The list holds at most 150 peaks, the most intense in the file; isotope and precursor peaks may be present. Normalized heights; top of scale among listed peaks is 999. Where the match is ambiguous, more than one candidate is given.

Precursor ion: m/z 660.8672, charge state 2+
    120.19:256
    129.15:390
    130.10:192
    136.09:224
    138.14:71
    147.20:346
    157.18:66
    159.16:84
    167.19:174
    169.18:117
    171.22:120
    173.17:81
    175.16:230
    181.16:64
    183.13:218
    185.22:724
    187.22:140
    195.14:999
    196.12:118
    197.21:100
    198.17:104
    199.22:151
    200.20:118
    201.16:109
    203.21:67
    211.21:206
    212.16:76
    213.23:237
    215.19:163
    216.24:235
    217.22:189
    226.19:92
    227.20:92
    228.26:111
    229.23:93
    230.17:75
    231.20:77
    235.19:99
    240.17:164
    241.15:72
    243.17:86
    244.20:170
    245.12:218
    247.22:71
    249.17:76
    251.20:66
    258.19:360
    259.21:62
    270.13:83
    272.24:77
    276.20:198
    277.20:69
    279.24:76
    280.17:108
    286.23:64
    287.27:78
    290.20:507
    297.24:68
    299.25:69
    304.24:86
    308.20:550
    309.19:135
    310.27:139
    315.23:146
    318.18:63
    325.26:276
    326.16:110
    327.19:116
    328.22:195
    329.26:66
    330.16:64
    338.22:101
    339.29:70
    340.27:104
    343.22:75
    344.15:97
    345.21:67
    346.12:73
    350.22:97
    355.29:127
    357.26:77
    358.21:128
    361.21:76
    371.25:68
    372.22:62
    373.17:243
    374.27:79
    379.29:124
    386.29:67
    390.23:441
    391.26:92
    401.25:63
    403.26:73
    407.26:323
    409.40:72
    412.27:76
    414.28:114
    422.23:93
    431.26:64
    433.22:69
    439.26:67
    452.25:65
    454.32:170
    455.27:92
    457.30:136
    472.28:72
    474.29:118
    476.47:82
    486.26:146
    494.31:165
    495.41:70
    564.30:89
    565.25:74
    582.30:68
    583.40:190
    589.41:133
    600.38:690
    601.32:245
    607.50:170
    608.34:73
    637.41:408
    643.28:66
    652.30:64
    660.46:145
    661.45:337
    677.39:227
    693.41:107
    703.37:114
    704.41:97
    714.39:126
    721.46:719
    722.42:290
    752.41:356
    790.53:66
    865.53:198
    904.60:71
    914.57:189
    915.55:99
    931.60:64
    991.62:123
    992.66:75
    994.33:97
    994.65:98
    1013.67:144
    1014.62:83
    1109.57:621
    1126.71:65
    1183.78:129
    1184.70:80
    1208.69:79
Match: HGLVSLNPLNEK
Estimated probability: 99%
Mods: none
Chemical formula: C58H97N17O18
Theoretical neutral mass: 1319.7197 Da
Error: +0.1 ppm
Cleavages seen: 10 of 11
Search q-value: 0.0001
From protein: GrpE protein homolog (LOC551769, A0A7M7GSS6)
Residues whose order the peaks leave open: P8-L9
Identified fragments: y1 147.20; y2 276.20; y3 390.23; y5 600.38; y6 714.39; y7(2+) 414.28; y8 914.57; y9 1013.67; y10 1126.71; y11 1183.78; b2 195.14; b3 308.20; b4 407.26; b5 494.31; b7 721.46; b9 931.60; y1-H2O 129.15; y2-H2O 258.19; y3-NH3 373.17; y4-NH3 486.26; y5-H2O 582.30; b3-H2O 290.20; b6-H2O 589.41; a2 167.19; a3 280.17; a4 379.29; a8 790.53; y5-NH3 or y11-H2O(2+) 583.40; y3-NH3 M+1 374.27; y3 M+1 391.26; b5 M+1 495.41; y5 M+1 601.32; b7 M+1 722.42; y8 M+1 915.55; y9 M+1 1014.62; y11 M+1 1184.70

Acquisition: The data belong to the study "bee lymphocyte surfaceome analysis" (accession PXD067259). In terms of species, the sample is from Apis mellifera. Sample conditions: material: hemocytes; extract: cell-surface tryptic shaving peptides. Digest: trypsin. MS instrument: Orbitrap Exploris 240 | fragmentation: HCD. MS2 resolution: low (0.5 m/z tolerance).